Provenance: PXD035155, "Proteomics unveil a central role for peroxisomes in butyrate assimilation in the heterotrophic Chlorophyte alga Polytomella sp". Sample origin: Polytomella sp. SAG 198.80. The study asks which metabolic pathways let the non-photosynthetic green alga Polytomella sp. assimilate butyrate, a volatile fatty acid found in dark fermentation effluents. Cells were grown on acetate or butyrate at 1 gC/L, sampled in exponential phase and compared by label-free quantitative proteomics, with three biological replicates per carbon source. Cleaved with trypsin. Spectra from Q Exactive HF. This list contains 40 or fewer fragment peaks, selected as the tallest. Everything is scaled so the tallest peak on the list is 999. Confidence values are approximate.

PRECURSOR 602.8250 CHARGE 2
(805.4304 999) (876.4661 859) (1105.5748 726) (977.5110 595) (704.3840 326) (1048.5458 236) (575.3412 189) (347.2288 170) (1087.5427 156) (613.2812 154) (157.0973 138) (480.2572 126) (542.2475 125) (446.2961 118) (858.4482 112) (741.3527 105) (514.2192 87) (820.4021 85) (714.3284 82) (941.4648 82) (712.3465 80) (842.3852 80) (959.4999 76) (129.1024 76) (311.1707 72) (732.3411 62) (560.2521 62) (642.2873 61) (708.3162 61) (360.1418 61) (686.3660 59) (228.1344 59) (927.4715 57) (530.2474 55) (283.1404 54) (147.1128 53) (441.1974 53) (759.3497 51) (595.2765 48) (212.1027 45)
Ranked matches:
1. VGATATEEVTVK | 0.99
Mods: none
Formula: C51H89N13O20
Calculated monoisotopic mass: 1203.6347 Da
Share of listed intensity explained: 76%
Bonds covered: 10 of 11
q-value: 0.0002
Source protein: 60S acidic ribosomal protein P0 (PPAR00522_LOCUS22097, A0A7S0YXH1)
Position in protein: 115-126
Measured neutral mass: 1203.635 Da
Annotation: 129.1024 is a2, 147.1128 is y1, 157.0973 is b2, 228.1344 is b3, 311.1707 is b4-H2O, 347.2288 is y3, 360.1418 is int TEE, 446.2961 is y4, 480.2572 is y9-H2O^2, 575.3412 is y5, 686.3660 is y6-H2O, 704.3840 is y6, 759.3497 is b8, 805.4304 is y7, 876.4661 is y8, 941.4648 is b10-H2O, 959.4999 is y9-H2O, 977.5110 is y9, 1048.5458 is y10, 1105.5748 is y11